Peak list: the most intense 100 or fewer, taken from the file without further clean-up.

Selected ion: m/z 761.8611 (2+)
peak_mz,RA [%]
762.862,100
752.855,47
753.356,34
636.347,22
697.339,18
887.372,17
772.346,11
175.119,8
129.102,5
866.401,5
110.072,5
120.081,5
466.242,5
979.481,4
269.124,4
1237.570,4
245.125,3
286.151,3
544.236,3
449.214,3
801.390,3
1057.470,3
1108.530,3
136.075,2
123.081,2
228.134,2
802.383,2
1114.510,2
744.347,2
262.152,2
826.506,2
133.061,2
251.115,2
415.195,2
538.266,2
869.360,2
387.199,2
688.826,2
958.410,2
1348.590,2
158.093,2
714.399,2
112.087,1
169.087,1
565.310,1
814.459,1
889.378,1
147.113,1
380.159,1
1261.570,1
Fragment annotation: 175.119 [y1] | 262.152 [y2] | 466.242 [y4] | 565.310 [y5] | 636.347 [y6] | 866.401 [y8] | 979.481 [y9] | 1108.530 [y10] | 1237.570 [y11] | 697.339 [y12++] | 286.151 [b2] | 415.195 [b3] | 544.236 [b4] | 772.346 [b6] | 887.372 [b7] | 958.410 [b8] | 1057.470 [b9] | 1114.510 [b10] | 1261.570 [b11] | 1348.590 [b12] | 158.093 [y1-NH3] | 245.125 [y2-NH3] | 449.214 [y4-NH3] | 688.826 [y12-NH3++] | 269.124 [b2-NH3] | 869.360 [b7-H2O] | 387.199 [a3] | 752.855 [prec-H2O++] | 228.134 [int(AVG)] | 112.087 [immonium R-NH3] | 120.081 [immonium F] | 753.356 [prec-H2O++ 13C]
Sequence: EREELDDAVGFSR
P(correct): 99%
Modified residues: none
Calculated monoisotopic mass: 1521.7059 Da
Error: +1.1 ppm
Explained intensity: 62%
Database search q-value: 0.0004
Order taken from the database: none

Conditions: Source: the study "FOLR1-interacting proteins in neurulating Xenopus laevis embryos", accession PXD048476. Species: Xenopus laevis. The study asks how folate receptor 1 (FOLR1) acts during neural tube formation beyond its role in folate transport. FOLR1 was immunoprecipitated from lysates of neurulating Xenopus laevis embryos, and the co-precipitated proteins were identified by LC-MS/MS. Control immunoprecipitations used anti-GFP antibody or normal rabbit IgG. Peptides were produced with trypsin as the protease. Mass spectrometer: Q Exactive.